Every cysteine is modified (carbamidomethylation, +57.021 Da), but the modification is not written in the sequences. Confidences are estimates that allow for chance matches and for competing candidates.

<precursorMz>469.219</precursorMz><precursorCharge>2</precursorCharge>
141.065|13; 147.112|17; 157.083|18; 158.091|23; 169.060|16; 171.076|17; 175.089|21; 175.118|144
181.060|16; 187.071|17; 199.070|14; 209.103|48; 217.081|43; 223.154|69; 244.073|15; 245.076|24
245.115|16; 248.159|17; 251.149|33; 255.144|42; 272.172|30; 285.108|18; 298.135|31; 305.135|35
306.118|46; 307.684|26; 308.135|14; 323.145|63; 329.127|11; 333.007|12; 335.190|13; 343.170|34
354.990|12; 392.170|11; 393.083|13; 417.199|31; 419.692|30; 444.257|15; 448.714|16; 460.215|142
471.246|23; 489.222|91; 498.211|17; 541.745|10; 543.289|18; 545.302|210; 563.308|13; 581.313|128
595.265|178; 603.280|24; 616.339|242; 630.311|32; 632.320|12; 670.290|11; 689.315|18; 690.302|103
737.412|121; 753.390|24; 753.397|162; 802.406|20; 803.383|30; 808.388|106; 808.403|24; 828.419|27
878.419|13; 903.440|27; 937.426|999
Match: EGRPYCR (0.99)
Formula: C38H60N14O12S; Cleavages seen: 6 of 6; Measured neutral mass: 936.423 Da; Stretches of unproven order: none
Peak labels: 158.09 -> y1-17; 169.06 -> b2-18; 175.12 -> y1; 187.07 -> b2; 298.14 -> y4(2+); 343.17 -> b3; 460.22 -> prec-18(2+); 498.21 -> y3; 595.27 -> y4; 603.28 -> b5; 808.39 -> y6; 937.43 -> prec

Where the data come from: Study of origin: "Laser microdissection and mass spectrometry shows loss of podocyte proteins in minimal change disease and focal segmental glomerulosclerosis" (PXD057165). The sample was obtained from Homo sapiens. FFPE kidney sections on PEN slides, deparaffinized; glomeruli laser-microdissected; proteins extracted by heating at 98°C in Tris/zwittergent, reduced with TCEP, alkylated with iodoacetamide, digested with trypsin/LysC; label-free LC-MS/MS on Q Exactive. The sample: material: kidney glomeruli (laser-microdissected, FFPE biopsy); clinical group: membranous nephropathy. Digest: trypsin. The peptides were measured on Q Exactive.